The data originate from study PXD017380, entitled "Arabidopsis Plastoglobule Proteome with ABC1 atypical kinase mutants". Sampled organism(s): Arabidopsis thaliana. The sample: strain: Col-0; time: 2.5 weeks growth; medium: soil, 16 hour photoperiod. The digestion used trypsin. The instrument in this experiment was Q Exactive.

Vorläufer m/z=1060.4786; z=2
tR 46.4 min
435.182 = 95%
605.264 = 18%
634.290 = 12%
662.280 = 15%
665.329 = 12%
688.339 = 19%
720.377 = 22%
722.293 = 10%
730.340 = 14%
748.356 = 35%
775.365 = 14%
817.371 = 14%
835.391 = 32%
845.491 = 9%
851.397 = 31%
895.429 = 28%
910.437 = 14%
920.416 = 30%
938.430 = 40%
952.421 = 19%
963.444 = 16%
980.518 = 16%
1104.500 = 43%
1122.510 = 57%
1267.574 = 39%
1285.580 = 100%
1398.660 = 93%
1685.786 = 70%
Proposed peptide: YLGPFSGESPSYLTGEFPGD
Confidence: fairly high, 90%
Mods: none | Calculated mass: 2118.9422 Da | Backbone bonds with an ion: 7 of 19 | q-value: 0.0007 | Peptide ends: one end was not made by the enzyme
Matched peaks:
435.182 = 95% <y4+>
605.264 = 18% <?>
634.290 = 12% <?>
662.280 = 15% <?>
665.329 = 12% <b6+>
688.339 = 19% <?>
720.377 = 22% <?>
722.293 = 10% <y7+>
730.340 = 14% <?>
748.356 = 35% <?>
775.365 = 14% <?>
817.371 = 14% <y8-H2O+>
835.391 = 32% <y8+>
845.491 = 9% <?>
851.397 = 31% <b8+>
895.429 = 28% <?>
910.437 = 14% <a9+>
920.416 = 30% <b9-H2O+>
938.430 = 40% <b9+>
952.421 = 19% <?>
963.444 = 16% <?>
980.518 = 16% <?>
1104.500 = 43% <b11-H2O+>
1122.510 = 57% <b11+>
1267.574 = 39% <b12-H2O+>
1285.580 = 100% <b12+>
1398.660 = 93% <b13+>
1685.786 = 70% <b16+>